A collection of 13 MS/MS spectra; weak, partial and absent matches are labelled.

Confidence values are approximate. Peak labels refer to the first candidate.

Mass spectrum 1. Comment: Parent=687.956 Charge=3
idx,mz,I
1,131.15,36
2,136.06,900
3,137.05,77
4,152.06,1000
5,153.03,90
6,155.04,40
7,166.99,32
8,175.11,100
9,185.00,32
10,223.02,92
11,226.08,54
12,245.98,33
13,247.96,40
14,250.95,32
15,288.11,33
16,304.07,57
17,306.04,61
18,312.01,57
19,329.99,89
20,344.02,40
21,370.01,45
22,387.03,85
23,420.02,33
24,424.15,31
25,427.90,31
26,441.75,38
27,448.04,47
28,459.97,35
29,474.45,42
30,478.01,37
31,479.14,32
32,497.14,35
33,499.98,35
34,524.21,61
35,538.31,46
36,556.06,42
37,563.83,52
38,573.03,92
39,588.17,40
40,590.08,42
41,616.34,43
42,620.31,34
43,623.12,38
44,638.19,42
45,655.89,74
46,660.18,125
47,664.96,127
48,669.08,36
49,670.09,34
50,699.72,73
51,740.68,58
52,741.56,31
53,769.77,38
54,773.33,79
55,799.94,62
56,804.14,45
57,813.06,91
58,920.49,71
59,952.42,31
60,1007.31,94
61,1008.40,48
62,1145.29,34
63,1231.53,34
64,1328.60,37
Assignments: 175.11: y1 +R, 387.03: y3 +PD, 660.18: y6 +SGE, 773.33: y7 +I, 920.49: y8 +F, 1007.31: y9 +S, 1231.53: y11 +SH, 616.34: y11(2+), 1328.60: y12 +P, 664.96: y12(2+), 952.42: y17(2+), 304.07: b3-18, 448.04: b5-18, 813.06: b8-18, 573.03: y5 or y10(2+), 136.06: immonium Y, 1008.40: y9 13C
Ranking:
1. ASYSGTS[+79.9663]PSHSFISGEPDR - 0.65
2. ASYS[+79.9663]GTSPSHSFISGEPDR - 0.20
3. AS[+79.9663]YSGTSPSHSFISGEPDR - 0.10
4. ASYSGT[+79.9663]SPSHSFISGEPDR - 0.05
Protein: Pleckstrin homology-like domain family B member 2 (Phldb2, Q8K1N2)

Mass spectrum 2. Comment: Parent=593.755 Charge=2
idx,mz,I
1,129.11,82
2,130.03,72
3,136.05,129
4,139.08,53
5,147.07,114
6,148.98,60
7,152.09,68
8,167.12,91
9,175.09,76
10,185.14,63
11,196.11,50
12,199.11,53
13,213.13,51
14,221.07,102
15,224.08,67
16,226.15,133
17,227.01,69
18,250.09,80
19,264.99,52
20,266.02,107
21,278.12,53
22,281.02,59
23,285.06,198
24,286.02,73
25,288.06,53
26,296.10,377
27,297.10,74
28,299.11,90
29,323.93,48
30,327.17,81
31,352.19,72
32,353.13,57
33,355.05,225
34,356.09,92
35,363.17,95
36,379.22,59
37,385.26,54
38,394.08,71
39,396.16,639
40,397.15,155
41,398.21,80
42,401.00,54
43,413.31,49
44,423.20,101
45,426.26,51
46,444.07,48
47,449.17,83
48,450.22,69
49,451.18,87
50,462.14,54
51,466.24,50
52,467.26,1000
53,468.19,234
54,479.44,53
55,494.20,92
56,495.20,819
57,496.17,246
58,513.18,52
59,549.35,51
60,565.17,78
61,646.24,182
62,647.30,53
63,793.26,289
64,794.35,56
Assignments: 147.07: y1 +K, 363.17: y3 +SE, 462.14: y4 +V, 549.35: y5 +S, 646.24: y6 +P, 793.26: y7 +F, 264.99: b2 +S[+79.9663]P, 394.08: b3 +E, 129.11: y1-18, 167.12: b2-98, 296.10: b3-98, 513.18: a4, 647.30: y6 13C, 794.35: y7 13C
Ranking:
1. S[+79.9663]PEFPSVSEK - 0.99
Protein: Zinc finger protein ZFPM2 (Zfpm2, Q8CCH7)
Order not shown by the fragments: S1-P2, S8-E9

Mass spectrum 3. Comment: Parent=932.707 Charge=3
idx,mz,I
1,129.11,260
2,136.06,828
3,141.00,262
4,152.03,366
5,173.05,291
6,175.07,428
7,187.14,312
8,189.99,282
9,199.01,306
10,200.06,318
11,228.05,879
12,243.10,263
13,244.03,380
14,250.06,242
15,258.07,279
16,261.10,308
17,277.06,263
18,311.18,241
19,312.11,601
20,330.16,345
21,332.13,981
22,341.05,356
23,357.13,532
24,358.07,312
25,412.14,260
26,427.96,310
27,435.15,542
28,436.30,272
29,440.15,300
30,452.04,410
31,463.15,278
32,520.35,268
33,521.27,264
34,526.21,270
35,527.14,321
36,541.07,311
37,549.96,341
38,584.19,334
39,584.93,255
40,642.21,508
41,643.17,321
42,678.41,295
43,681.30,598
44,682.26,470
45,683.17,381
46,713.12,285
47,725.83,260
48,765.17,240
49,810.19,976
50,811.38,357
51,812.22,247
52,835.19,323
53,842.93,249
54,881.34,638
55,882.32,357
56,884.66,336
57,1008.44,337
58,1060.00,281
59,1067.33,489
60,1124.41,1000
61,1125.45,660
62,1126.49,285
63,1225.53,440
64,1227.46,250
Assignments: none made
Ranking: unknown

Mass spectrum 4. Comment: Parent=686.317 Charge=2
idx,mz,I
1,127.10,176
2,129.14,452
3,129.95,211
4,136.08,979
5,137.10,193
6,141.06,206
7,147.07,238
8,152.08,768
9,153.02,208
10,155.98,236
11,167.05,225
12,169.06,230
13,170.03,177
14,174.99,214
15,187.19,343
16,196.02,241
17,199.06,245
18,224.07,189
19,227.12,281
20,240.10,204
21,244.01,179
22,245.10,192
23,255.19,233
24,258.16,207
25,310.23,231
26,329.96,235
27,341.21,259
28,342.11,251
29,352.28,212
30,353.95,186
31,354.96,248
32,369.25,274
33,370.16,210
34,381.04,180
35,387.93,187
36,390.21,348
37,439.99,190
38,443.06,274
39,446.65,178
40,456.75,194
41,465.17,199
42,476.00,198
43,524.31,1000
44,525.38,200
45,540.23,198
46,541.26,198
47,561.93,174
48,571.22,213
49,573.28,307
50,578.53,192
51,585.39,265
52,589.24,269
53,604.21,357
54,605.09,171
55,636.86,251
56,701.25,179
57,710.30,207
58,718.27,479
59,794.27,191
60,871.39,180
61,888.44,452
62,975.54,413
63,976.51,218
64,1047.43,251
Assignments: 174.99: y1 +R, 390.21: y3 +SQ, 604.21: y5 +TL, 718.27: y6 +N, 888.44: y8 +GL, 975.54: y9 +S, 871.39: y8-17, 443.06: b5-98, 605.09: y5 13C, 976.51: y9 13C
Ranking:
1. TS[+79.9663]QSGLNTLSQR - 0.50
2. T[+79.9663]SQSGLNTLSQR - 0.45
Protein: Aurora kinase B (Aurkb, O70126)

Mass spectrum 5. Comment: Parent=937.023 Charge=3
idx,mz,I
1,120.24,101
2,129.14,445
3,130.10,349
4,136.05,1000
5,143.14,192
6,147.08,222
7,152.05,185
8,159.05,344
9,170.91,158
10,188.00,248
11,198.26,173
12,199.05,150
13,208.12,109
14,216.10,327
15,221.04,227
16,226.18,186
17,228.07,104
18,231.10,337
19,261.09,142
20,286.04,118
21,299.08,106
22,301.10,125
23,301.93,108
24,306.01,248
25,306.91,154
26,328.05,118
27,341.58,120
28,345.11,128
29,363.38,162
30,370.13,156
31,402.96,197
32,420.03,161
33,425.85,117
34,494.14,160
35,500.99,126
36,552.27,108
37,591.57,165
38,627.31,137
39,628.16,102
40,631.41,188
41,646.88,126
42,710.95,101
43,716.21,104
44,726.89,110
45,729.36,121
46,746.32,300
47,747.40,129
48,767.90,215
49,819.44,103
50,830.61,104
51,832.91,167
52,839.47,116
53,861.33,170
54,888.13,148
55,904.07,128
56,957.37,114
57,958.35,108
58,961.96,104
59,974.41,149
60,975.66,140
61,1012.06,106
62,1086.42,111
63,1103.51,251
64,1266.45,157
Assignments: 147.08: y1 +K, 261.09: y2 +N, 631.41: y5 +RDV, 746.32: y6 +D, 861.33: y7 +D, 974.41: y8 +I, 1103.51: y9 +E, 552.27: y9(2+), 216.10: b2 +NT, 129.14: y1-18, 729.36: y6-17, 345.11: b3-18, 188.00: a2, 136.05: immonium Y, 159.05: immonium W, 747.40: y6 13C
Ranking:
1. NTFTAWS[+79.9663]EEDS[+79.9663]DYEIDDRDVNK - 0.55
2. NTFT[+79.9663]AWS[+79.9663]EEDSDYEIDDRDVNK - 0.20
3. NTFT[+79.9663]AWSEEDS[+79.9663]DYEIDDRDVNK - 0.15
Protein: La-related protein 1 (Larp1, Q6ZQ58)

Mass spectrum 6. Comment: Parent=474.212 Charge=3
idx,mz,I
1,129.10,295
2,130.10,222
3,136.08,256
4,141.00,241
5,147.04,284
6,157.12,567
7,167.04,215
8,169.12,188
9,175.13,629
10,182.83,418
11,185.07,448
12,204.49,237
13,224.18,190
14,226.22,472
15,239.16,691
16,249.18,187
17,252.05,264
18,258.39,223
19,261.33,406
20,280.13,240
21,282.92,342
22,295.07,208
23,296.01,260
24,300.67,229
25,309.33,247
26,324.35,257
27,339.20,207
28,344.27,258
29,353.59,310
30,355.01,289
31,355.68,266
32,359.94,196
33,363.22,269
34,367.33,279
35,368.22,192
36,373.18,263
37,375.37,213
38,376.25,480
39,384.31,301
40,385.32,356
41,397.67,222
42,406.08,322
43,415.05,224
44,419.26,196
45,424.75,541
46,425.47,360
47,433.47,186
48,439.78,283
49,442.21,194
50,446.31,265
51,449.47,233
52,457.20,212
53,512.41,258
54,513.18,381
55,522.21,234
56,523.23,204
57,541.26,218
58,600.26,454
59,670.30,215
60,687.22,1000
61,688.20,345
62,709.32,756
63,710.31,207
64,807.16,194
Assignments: 175.13: y1 +R, 513.18: y4 +NSH, 600.26: y5 +S, 300.67: y5(2+), 687.22: y6 +S, 344.27: y6(2+), 449.47: y8(2+) +PI, 185.07: b2 +SP, 670.30: y6-17, 167.04: b2-18, 157.12: a2 or y1-18, 688.20: y6 13C
Ranking:
1. SPATS[+79.9663]PISSNSHR - 0.45
2. S[+79.9663]PATSPISSNSHR - 0.40
3. SPAT[+79.9663]SPISSNSHR - 0.10
Protein: Dual E2 ubiquitin-conjugating enzyme/E3 ubiquitin-protein ligase BIRC6 (Birc6, O88738)

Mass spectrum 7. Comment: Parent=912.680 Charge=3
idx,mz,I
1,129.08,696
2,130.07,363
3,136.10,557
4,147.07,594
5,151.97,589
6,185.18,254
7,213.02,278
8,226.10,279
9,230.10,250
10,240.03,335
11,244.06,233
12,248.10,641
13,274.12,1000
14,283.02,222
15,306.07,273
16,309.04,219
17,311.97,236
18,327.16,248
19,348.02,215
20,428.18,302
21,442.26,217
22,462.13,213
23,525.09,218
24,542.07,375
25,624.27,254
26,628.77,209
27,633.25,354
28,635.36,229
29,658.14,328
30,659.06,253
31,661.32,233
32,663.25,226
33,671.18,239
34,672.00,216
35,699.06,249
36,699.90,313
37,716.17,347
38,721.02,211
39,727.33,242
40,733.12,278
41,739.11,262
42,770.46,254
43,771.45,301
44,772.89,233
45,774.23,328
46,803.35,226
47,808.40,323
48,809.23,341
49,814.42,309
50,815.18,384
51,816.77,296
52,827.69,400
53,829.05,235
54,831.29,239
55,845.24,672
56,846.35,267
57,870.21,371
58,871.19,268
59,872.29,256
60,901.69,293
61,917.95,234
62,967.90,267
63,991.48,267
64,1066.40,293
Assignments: none made
Ranking: unidentified

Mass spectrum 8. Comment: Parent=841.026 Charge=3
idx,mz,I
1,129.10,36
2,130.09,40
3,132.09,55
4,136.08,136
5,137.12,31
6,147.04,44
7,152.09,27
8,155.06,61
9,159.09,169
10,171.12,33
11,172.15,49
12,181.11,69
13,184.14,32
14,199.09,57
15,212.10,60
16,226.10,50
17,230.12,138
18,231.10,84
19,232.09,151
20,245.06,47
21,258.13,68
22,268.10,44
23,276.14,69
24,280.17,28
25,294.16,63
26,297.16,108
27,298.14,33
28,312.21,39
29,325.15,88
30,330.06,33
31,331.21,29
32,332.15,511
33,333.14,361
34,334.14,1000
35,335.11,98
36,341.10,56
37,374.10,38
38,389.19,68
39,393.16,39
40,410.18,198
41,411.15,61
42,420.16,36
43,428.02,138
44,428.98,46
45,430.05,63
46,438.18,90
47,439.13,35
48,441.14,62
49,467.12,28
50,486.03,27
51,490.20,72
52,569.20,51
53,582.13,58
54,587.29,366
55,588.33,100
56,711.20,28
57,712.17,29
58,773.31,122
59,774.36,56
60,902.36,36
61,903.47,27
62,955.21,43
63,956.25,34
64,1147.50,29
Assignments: none made
Ranking: unknown

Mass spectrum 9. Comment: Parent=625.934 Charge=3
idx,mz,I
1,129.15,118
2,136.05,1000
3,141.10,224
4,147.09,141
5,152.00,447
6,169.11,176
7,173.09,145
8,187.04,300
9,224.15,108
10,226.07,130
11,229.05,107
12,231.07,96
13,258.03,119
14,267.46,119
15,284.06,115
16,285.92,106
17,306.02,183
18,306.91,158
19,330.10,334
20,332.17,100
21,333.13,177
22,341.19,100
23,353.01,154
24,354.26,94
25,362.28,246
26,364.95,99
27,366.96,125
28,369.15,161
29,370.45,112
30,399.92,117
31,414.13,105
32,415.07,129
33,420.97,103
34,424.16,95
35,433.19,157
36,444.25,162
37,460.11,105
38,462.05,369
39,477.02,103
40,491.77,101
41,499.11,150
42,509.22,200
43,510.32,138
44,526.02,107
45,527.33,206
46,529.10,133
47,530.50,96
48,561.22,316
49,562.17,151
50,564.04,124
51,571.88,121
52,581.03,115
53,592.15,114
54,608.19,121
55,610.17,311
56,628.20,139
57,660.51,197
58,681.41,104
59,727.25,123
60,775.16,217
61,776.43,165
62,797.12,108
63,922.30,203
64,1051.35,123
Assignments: 147.09: y1 +K, 333.13: y3 +GE, 462.05: y4 +E, 561.22: y5 +V, 775.16: y7 +DV, 922.30: y8 +F, 1051.35: y9 +E, 526.02: y9(2+), 258.03: y2-18, 226.07: b3-98, 306.02: b3-18, 420.97: b4-18, 628.20: b7-98, 727.25: b8-98, 562.17: y5 13C
Ranking:
1. S[+79.9663]VGDGETVEFDVVEGEK - 0.75
2. SVGDGET[+79.9663]VEFDVVEGEK - 0.20

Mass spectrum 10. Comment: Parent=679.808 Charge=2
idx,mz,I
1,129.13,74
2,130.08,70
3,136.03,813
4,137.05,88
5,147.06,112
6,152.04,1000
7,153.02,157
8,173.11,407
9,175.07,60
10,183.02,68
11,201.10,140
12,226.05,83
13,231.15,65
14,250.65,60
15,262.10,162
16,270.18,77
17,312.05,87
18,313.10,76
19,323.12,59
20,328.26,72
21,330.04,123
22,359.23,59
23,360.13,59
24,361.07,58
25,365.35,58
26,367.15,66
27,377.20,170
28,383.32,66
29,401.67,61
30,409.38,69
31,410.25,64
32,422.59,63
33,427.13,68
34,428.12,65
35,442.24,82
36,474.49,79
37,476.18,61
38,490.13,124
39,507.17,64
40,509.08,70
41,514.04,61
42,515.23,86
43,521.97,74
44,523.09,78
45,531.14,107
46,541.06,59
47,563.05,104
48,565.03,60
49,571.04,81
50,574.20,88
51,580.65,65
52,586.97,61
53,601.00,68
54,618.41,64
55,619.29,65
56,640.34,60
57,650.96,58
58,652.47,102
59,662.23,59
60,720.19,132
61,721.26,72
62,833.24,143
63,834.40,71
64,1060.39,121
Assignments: 147.06: y1 +K, 262.10: y2 +D, 377.20: y3 +D, 490.13: y4 +L, 619.29: y5 +E, 720.19: y6 +T, 833.24: y7 +L, 201.10: b2 +SL, 129.13: y1-18, 359.23: y3-18, 360.13: y3-17, 1060.39: y10-98, 183.02: b2-18, 270.18: b3-98, 541.06: b6-98, 173.11: a2, 721.26: y6 13C, 834.40: y7 13C
Ranking:
1. SLS[+79.9663]GTLTELDDK - 0.70
2. SLSGT[+79.9663]LTELDDK - 0.25
Protein: Dystonin (Dst, Q91ZU6)

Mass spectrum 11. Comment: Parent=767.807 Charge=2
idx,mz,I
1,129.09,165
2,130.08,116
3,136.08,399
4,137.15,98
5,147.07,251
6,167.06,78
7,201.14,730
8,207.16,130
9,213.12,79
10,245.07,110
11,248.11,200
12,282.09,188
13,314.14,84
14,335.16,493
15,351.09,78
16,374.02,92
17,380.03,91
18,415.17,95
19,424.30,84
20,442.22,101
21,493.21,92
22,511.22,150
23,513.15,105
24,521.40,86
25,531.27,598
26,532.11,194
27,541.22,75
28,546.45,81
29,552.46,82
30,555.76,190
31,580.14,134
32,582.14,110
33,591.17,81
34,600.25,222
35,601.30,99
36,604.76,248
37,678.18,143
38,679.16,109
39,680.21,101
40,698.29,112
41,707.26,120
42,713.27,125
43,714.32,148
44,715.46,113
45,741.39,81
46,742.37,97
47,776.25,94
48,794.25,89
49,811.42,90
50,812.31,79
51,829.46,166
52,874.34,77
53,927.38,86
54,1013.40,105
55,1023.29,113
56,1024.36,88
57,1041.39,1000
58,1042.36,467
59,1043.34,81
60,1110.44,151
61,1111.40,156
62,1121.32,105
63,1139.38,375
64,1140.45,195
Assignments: 147.07: y1 +K, 248.11: y2 +T, 335.16: y3 +S, 531.27: y5 +PV, 698.29: y6 +S[+79.9663], 927.38: y8 +TQ, 1042.36: y9 +D, 493.21: b4, 129.09: y1-18, 600.25: y6-98, 829.46: y8-98, 415.17: y8-98(2+), 1111.40: y10-98, 201.14: a2, 580.14: a5, 532.11: y5 13C, 601.30: y6-98 13C, 1043.34: y9 13C
Ranking:
1. DIPS[+79.9663]DTQS[+79.9663]PVSTK - 0.95
Protein: Myb-binding protein 1A (Mybbp1a, Q7TPV4)
Order not shown by the fragments: D1-S4, T6-Q7, P9-V10

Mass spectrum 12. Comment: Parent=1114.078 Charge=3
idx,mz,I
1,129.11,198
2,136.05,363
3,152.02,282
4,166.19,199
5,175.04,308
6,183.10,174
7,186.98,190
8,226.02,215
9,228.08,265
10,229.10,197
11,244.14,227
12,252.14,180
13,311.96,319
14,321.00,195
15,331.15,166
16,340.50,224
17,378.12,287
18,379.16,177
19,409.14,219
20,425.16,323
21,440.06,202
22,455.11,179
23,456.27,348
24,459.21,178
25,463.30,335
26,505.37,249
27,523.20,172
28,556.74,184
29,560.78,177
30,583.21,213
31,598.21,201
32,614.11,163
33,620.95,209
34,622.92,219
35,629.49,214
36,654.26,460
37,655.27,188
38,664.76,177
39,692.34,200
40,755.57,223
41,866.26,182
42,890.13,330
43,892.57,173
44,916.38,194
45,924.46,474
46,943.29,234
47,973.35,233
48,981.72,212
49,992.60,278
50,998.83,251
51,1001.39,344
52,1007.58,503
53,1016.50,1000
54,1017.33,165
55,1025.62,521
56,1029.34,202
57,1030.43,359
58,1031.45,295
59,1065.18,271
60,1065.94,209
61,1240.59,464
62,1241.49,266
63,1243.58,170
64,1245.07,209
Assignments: none made
Ranking: no reliable match

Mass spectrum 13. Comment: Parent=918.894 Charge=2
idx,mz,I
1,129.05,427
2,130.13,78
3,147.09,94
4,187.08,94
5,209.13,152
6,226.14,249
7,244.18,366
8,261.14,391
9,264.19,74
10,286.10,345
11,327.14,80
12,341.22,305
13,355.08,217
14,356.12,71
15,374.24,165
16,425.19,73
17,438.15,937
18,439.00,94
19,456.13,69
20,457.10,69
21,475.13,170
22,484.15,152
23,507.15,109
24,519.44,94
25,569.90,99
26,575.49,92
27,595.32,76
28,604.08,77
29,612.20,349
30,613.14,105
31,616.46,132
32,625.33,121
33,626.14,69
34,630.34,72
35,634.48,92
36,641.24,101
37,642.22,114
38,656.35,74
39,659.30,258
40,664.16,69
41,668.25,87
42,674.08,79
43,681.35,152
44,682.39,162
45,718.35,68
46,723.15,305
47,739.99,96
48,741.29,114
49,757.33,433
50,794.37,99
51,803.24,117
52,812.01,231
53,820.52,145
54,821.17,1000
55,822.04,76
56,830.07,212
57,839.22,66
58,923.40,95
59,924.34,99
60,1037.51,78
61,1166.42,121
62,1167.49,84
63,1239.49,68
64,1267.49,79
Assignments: 147.09: y1 +K, 261.14: y2 +N, 374.24: y3 +L, 475.13: y4 +T, 604.08: y5 +E, 718.35: y6 +N, 286.10: b2 +RE, 244.18: y2-17, 355.08: b3-98, 484.15: b4-98, 612.20: b5-98, 739.99: b12-98(2+), 129.05: a1, 425.19: a3, 613.14: b5-98 13C
Ranking:
1. RES[+79.9663]EKS[+79.9663]LENETLNK - 0.98
Protein: Eukaryotic translation initiation factor 4B (Eif4b, Q8BGD9)
Order not shown by the fragments: R1-E2, S3-E8

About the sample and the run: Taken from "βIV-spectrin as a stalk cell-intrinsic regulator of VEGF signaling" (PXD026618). Sampled organism(s): Mus musculus. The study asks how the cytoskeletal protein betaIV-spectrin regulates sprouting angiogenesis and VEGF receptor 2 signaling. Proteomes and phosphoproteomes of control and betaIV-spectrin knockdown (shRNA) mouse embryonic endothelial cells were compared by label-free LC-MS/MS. The mass spectrometer used for acquisition was Orbitrap Fusion Lumos. Expect fragment mass errors of up to 0.5 m/z.